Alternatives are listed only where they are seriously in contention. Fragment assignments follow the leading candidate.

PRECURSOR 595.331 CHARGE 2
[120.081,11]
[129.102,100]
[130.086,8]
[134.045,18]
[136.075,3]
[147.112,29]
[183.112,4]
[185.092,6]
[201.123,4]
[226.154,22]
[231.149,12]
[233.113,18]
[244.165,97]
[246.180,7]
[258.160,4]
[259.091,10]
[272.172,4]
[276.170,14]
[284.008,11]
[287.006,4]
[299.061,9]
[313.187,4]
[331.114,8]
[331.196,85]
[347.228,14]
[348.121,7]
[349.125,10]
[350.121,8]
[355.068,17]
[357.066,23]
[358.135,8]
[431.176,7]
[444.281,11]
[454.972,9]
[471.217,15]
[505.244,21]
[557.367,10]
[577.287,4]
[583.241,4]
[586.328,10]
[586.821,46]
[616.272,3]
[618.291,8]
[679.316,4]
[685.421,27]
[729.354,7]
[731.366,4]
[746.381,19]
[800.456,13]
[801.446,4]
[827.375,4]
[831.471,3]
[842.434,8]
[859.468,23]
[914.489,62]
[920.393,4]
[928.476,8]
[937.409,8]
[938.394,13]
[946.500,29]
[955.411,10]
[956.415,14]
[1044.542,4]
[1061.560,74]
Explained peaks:
120.081: Imm-F
129.102: y1-H2O
130.086: y1-NH3
147.112: y1
183.112: int IS-H2O
185.092: int SP
201.123: int IS
226.154: y2-H2O
244.165: y2
258.160: b2-H2O
276.170: b2
313.187: y3-H2O
331.196: y3
358.135: int NDQ
444.281: y4
471.217: int NDQL
505.244: b4
557.367: y5
586.328: prec-H2O 2+
586.821: prec-NH3 2+
616.272: b5-NH3
685.421: y6
729.354: b6-NH3
746.381: b6
800.456: y7
831.471: a7
842.434: b7-NH3
859.468: b7
914.489: y8
928.476: b8-H2O
946.500: b8
1044.542: y9-NH3
1061.560: y9
Hits:
* KFNDQLISPK (99%)
PTMs: none | Calculated mass: 1188.6503 Da | Measured neutral mass: 1188.647 Da

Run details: Taxonomy: Homo sapiens. Fragmentation | HCD.